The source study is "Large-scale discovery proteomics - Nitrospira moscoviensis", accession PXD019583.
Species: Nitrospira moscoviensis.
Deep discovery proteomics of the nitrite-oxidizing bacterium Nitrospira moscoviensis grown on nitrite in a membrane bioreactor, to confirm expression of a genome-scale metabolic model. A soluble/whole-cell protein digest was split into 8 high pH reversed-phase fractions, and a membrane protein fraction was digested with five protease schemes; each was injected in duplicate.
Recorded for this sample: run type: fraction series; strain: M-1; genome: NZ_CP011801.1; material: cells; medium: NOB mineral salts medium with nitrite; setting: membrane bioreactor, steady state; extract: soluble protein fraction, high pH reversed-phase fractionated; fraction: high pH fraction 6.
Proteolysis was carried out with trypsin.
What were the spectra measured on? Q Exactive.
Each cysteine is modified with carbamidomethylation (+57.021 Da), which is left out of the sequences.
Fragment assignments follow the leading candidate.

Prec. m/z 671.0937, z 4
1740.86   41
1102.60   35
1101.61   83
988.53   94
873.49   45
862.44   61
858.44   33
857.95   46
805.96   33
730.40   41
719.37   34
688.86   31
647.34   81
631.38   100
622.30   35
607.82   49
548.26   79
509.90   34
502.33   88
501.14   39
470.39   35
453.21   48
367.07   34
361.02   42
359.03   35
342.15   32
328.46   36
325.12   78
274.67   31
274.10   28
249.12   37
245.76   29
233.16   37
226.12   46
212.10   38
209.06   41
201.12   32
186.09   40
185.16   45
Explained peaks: 212.10 b2+ | 342.15 b3-NH3+ | 502.33 y4+ | 631.38 y5+ | 857.95 y15++ | 988.53 y8+ | 1101.61 y9+
First choice: NPFKPGYYGEANNKIDELETLIR
Posterior probability: 0.90
Explained intensity: 26%
Cleavages seen: 6 of 22
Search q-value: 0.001
Taxon: Nitrospira moscoviensis
Observed mass: 2680.346 Da
Order not fixed by the main ion series: N1-P2, F3-Y8, G9-K14, D16-L18, T20-R23